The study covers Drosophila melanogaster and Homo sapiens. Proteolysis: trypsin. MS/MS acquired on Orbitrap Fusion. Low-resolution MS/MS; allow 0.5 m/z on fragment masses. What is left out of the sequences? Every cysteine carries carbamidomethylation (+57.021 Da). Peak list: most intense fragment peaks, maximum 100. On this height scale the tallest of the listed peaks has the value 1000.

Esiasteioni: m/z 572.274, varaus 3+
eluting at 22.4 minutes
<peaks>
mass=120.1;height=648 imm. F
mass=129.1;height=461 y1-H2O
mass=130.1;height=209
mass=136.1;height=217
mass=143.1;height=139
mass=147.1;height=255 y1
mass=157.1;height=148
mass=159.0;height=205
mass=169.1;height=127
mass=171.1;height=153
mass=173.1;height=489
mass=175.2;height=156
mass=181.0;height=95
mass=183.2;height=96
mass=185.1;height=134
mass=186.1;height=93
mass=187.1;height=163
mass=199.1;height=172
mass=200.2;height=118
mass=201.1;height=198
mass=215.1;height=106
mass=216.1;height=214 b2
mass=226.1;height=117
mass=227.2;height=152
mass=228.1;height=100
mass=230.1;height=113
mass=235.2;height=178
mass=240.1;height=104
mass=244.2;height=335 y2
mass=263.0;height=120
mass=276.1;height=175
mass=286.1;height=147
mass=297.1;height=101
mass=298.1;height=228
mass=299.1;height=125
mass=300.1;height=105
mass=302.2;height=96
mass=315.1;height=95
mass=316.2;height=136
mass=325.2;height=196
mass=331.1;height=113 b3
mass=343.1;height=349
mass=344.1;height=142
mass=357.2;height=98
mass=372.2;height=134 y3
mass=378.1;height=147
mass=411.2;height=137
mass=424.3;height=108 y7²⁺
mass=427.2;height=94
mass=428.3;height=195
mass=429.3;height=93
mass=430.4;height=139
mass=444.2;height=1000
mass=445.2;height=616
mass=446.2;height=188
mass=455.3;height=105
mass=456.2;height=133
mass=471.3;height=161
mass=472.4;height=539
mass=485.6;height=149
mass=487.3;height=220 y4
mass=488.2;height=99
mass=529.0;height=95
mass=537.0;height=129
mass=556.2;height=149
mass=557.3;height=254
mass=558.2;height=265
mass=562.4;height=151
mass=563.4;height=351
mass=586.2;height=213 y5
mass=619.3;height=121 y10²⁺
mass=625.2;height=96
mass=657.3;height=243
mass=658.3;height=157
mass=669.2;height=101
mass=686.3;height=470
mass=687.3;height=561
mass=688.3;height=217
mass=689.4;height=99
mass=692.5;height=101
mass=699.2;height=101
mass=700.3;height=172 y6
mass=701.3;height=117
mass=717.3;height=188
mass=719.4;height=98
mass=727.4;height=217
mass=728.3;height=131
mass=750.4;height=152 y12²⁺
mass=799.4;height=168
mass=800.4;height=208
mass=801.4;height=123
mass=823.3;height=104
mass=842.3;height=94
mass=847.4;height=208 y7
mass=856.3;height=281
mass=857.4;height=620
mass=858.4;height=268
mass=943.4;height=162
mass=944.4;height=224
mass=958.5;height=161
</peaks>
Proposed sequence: SQDFDFQFNVDKPK (almost certain)
PTMs: none; Matched intensity: 17%; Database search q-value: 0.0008; Observed mass: 1713.800 Da